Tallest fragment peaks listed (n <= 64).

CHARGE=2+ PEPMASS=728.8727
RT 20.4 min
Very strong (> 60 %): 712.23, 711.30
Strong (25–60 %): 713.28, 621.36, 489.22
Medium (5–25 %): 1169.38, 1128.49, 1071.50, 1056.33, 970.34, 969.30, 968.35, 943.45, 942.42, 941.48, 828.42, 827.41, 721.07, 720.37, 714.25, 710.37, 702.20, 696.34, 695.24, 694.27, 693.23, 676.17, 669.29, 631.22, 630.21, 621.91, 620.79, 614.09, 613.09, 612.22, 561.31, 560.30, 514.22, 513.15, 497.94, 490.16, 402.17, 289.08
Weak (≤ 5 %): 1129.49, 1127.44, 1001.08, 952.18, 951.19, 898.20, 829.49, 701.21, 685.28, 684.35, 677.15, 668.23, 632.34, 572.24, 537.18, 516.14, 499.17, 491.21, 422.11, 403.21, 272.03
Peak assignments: y2 +NR 289.08, y3 +I 402.17, y4 +S 489.22, y5 +A 560.30, y6 +A 631.22, y8 +VP 827.41, y9 +N 941.48, y11 +GE 1127.44, y12(2+) +L 620.79, y13(2+) +E 685.28, b5 516.14, b6 +N 630.21, b10 968.35, y2-NH3 272.03, y7-H2O 710.37, b6-H2O 612.22, b6-NH3 613.09, b7-NH3 712.23, b7-H2O or y7-NH3 711.30, b6-NH3+i 614.09, b7-NH3+i 713.28
Top candidate: SELGENVPAASINR (confidence 99%)
Elemental formula: C60H101N19O23; Intensity explained: 53%; Cleavages seen: 10 of 13; Precursor neutral mass: 1455.731 Da; Cleavage: one end was not made by the enzyme; Residues whose order the peaks leave open: G4-E5, V7-P8, N13-R14

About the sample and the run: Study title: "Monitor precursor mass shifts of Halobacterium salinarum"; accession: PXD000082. Species listed for the study: Halobacterium salinarum and Homo sapiens. Conditions of this sample: strain: NRC-1; material: gas vesicle-depleted cell lysate; medium: complex Halobacterium medium with trace metals (CM+). The peptides come from proteins digested with trypsin. These are CID spectra acquired on LTQ Orbitrap. MS2 resolution: low (0.5 m/z tolerance).